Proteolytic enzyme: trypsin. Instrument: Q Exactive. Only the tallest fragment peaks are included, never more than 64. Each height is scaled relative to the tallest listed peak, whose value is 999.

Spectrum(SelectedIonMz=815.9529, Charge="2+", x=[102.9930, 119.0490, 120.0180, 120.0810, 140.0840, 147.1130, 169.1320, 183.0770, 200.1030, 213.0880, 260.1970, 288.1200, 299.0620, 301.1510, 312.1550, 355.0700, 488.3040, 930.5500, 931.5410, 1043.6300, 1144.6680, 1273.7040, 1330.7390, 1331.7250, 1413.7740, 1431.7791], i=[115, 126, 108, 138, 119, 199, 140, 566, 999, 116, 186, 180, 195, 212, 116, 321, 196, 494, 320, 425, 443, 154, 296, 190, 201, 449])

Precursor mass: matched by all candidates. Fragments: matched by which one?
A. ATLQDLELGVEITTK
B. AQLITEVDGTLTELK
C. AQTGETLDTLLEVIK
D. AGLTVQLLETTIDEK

The answer is C. Counting the matched b and y ions gives 1 for A, 4 for B, 11 for C and 1 for D.

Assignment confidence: 0.99
What each peak is: y1 (147.1130); b2-NH3 (183.0770); b2 (200.1030); y2 (260.1970); internal TGE (288.1200); b3 (301.1510); y4 (488.3040); y8 (930.5500); y9 (1043.6300); y10 (1144.6680); y11 (1273.7040); y12 (1330.7390); y13-H2O (1413.7740); y13 (1431.7791)